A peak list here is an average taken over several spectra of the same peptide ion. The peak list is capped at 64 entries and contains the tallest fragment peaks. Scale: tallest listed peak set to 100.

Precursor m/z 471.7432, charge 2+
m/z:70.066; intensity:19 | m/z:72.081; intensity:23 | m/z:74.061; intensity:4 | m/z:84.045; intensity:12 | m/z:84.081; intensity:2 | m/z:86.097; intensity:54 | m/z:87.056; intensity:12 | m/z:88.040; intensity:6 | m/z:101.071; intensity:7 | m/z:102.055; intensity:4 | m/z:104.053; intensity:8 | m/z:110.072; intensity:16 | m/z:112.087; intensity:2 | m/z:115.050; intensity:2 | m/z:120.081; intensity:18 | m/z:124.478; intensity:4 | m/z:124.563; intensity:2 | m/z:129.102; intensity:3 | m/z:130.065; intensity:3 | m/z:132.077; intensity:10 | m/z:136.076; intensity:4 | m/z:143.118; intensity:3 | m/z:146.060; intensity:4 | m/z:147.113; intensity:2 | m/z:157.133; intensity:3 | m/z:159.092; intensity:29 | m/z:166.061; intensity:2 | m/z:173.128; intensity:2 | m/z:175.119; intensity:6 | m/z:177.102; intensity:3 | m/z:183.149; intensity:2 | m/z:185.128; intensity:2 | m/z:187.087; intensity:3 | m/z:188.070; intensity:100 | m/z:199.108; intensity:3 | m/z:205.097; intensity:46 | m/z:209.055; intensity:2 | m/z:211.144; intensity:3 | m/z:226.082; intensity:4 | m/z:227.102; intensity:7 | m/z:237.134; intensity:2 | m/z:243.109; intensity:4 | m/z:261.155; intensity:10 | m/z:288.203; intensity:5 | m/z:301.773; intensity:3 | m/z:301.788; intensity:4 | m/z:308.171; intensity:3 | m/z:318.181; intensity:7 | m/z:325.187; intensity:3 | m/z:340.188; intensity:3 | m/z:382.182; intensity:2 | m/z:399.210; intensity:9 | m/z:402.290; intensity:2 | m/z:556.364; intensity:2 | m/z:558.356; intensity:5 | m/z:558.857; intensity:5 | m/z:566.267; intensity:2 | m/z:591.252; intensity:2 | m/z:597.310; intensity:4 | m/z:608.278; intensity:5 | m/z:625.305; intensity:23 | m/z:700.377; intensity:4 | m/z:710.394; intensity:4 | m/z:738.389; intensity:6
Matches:
* NQRPELW (0.95)
Calculated mass: 941.4719 Da; Matched intensity: 49%; From protein: Sulfate adenylyltransferase subunit 2 (cysD, P21156); Protein positions: 162-168
Fragment assignments: y1 = 205.10, y2 = 318.18, y5 = 700.38, b2 = 243.11, b3 = 399.21, b5 = 625.31, b6 = 738.39, y1-18 = 187.09, b2-17 = 226.08, b3-17 = 382.18, b5-17 = 608.28, a1 = 87.06, a5 = 597.31, a6 = 710.39, internal PE-28 = 199.11, internal PE = 227.10, internal PEL = 340.19, immonium P = 70.07, immonium E-18 = 84.05, immonium L/I = 86.10, immonium Q = 101.07, immonium E = 102.06, immonium R-17 = 112.09, immonium W = 159.09

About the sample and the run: Sample from Escherichia coli. Fragmentation | HCD.